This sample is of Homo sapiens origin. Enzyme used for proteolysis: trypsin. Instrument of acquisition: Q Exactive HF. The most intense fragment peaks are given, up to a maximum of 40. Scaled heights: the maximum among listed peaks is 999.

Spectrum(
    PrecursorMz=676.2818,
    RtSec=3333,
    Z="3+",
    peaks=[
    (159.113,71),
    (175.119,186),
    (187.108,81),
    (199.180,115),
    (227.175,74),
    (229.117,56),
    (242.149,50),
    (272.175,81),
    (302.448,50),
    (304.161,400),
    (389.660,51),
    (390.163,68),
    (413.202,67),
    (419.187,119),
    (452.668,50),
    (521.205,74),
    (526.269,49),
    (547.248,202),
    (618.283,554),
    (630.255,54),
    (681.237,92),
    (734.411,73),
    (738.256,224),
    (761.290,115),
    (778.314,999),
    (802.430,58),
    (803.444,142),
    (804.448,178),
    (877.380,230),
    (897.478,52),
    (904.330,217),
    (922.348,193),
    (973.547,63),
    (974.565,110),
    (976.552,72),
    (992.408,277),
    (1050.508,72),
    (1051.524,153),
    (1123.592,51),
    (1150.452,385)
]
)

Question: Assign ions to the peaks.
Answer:
- y1, 175.119
- internal-LD, 229.117
- y2, 304.161
- y6^2, 389.660
- internal-PYE, 390.163
- internal-PSLD, 413.202
- y3, 419.187
- b4, 521.205
- y4, 547.248
- y5, 618.283
- b5, 681.237
- b6, 738.256
- y6-17, 761.290
- y6, 778.314
- y7, 877.380
- b8-18, 904.330
- b8, 922.348
- y8, 992.408
- b10, 1150.452

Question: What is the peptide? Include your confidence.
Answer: MPYEC(+57.02)GPSLDVC(+57.02)AQDER (0.98)

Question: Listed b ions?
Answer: b4, b5, b6, b8 and b10.

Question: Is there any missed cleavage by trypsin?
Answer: Zero missed sites.